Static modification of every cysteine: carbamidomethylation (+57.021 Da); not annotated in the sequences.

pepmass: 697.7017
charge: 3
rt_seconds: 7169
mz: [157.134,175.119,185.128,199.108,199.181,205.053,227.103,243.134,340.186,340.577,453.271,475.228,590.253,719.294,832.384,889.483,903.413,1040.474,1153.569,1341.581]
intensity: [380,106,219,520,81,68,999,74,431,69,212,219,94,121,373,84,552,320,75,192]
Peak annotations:
m/z 175.119: y1 +R
m/z 475.228: y4 +ENG
m/z 590.253: y5 +D
m/z 719.294: y6 +E
m/z 832.384: y7 +I
m/z 903.413: y8 +A
m/z 1040.474: y9 +H
m/z 1153.569: y10 +L
m/z 185.128: b2 +LA
m/z 157.134: a2
m/z 199.108: internal-PE-CO
m/z 227.103: internal-PE
m/z 243.134: internal-EI
m/z 340.186: internal-PEI
m/z 453.271: internal-PEIL
Assignment: LAPEILLGMLHAIEDENGR [secure, 99%]
PTMs: none | Elemental formula: C91H151N25O29S | Calculated mass: 2090.0830 Da | Precursor mass error: +0.1 ppm | Explained intensity: 90% | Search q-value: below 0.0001

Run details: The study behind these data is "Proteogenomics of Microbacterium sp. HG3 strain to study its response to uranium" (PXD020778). Material from Microbacterium sp. was analysed. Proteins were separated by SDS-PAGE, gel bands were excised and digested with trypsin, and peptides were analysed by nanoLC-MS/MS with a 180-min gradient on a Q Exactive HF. Recorded for this sample: strain: HG3. The proteins underwent trypsin digestion. The experiment used Q Exactive HF as its mass spectrometer.